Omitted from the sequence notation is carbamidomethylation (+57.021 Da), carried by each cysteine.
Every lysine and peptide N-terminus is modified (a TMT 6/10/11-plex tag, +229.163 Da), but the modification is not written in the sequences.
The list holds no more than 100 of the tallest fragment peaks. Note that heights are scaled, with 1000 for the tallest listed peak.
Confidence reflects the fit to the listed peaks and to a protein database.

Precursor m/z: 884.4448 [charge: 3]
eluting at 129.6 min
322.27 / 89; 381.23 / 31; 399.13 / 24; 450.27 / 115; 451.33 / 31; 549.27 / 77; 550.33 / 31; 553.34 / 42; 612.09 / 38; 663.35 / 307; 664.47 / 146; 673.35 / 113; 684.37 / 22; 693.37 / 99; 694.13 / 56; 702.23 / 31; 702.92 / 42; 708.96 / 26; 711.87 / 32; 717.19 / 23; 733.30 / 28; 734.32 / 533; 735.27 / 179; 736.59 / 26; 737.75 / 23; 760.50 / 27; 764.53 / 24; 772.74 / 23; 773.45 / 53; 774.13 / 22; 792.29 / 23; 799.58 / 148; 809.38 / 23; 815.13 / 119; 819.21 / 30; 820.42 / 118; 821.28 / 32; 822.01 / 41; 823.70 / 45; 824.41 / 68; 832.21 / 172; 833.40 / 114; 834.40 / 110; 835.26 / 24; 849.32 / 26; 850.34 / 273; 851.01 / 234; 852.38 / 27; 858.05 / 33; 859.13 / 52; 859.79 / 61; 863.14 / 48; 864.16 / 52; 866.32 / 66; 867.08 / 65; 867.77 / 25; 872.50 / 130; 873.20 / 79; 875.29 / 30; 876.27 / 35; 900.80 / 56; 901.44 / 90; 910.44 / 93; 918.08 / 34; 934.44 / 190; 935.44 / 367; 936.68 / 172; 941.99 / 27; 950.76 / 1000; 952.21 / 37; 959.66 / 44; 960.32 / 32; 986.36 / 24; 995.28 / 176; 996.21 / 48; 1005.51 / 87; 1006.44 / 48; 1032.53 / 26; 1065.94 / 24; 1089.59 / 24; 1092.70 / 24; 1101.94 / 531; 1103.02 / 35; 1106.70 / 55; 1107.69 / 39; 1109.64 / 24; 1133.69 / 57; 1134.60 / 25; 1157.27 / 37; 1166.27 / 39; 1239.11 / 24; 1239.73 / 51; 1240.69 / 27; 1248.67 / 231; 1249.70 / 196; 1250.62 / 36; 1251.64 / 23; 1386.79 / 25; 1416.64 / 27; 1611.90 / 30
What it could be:
1) SNEIFDPTDPAQ[Deamidated]TATVANVQFR | 0.98
Mods: deamidation on Q12
Molecular formula: C113[13C]4H180N29[15N]O40
Theoretical neutral mass: 2650.3078 Da
Share of listed intensity explained: 60%
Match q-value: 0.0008
Protein match: Pyruvate:ferredoxin oxidoreductase (PAPYR_12211, A0ABQ8U3W5)
Location: 1505-1526
Observed mass: 2650.313 Da
Order not fixed by the main ion series: S1-I4, P10-A11
Assignments:
322.27,y2
450.27,y3
549.27,y4
663.35,y5
734.32,y6
833.40,y7
934.44,y8
1005.51,y9
1106.70,y10
673.35,b4
820.42,b5
935.44,b6
1032.53,b7
1133.69,b8
1248.67,b9
1416.64,b11
708.96,b11^2
773.45,b12^2
995.28,b17^2
1101.94,b19^2
1239.11,b21^2
1089.59,y10-NH3
693.37,y13-H2O^2
815.13,b13-H2O^2
950.76,b16-H2O^2
451.33,y3+i
550.33,y4+i
664.47,y5+i
735.27,y6+i
821.28,b5+i
1006.44,y9+i
1107.69,y10+i
1134.60,b8+i
1249.70,b9+i

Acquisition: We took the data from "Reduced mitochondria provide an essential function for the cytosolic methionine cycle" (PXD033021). The sample originates from Paratrimastix pyriformis. Sample details: material: cells; tmt channels: differential centrifugation subcellular fractions (LOPIT). Digested with trypsin. How were the spectra acquired? On Orbitrap Fusion, using CID. Fragment tolerance: 0.5 m/z.